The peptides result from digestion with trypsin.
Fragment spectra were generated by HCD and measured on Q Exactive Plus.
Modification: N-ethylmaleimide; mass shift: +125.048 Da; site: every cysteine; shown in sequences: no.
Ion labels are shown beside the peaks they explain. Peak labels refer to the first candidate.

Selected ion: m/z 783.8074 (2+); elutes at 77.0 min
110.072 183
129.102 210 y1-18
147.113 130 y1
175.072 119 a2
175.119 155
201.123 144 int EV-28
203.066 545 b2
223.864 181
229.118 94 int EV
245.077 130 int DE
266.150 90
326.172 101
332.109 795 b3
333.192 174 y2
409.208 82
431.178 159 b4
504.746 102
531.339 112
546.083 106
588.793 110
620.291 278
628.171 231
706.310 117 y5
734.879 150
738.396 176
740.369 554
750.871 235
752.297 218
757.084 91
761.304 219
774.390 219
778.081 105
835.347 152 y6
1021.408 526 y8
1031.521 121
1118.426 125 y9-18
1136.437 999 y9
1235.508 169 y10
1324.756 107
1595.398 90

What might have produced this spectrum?
SDEVDGEEDEEWK [very high]

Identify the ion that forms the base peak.
For m/z 1136.437, the assignment is y9: the last 9 residues (DGEEDEEWK), charge 1+.

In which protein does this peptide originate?
205 kDa microtubule-associated protein (Map205, P23226), residues 53 to 65.

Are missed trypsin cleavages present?
Zero.

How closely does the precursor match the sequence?
-0.2 ppm, based on a calculated m/z of 783.8075.